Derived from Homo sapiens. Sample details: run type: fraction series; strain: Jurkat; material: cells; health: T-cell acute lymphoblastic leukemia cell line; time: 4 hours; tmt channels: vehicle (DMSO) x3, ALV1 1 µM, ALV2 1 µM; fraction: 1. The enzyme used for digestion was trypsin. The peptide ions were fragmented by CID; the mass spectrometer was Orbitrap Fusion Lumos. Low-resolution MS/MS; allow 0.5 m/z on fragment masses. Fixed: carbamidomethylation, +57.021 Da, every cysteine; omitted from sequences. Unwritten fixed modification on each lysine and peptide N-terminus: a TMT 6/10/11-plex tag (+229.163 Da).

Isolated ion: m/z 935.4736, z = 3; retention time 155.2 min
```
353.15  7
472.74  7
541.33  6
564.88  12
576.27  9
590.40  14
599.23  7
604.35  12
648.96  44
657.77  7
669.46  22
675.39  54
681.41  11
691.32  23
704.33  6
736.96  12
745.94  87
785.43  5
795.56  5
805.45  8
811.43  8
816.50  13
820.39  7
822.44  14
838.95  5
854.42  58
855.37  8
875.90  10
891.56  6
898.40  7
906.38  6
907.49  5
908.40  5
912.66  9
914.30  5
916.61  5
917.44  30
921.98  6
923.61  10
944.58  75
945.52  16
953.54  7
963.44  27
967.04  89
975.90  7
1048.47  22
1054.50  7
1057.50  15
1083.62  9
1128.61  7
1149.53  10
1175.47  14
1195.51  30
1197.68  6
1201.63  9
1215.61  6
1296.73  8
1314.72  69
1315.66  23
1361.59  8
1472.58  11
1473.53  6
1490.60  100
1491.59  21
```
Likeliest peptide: VIVQFQPSSVPDEWGTTQDGQTR
Confidence in the match: 0.99
Runners-up: nothing close
Calculated mass: 2803.3980 Da; Precursor error: +0.4 ppm; Matched intensity: 48%; Bonds covered: 13 of 22; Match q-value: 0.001; Measured neutral mass: 2803.399 Da; Order not fixed by the main ion series: V1-V3, P7-S8, P11-E13, D19-R23
Fragment matches:
  1490.60 y13
  745.94 y13^2+
  944.58 b6
  1314.72 b10
  963.44 y9
  669.46 b4
  1491.59 y13 isotope
  945.52 b6 isotope
  816.50 b5
  736.96 y13-H2O^2+
  564.88 b8^2+
  1472.58 y13-H2O
  1149.53 y10
  912.66 b14-H2O^2+
  576.27 y5
  1296.73 b10-H2O
  805.45 y7
  1128.61 b8
  704.33 y6
  541.33 b3
  906.38 y8
  1197.68 b9-H2O
  1215.61 b9
  1473.53 y13-H2O isotope
  795.56 y14^2+
  838.95 y15^2+
  916.61 a6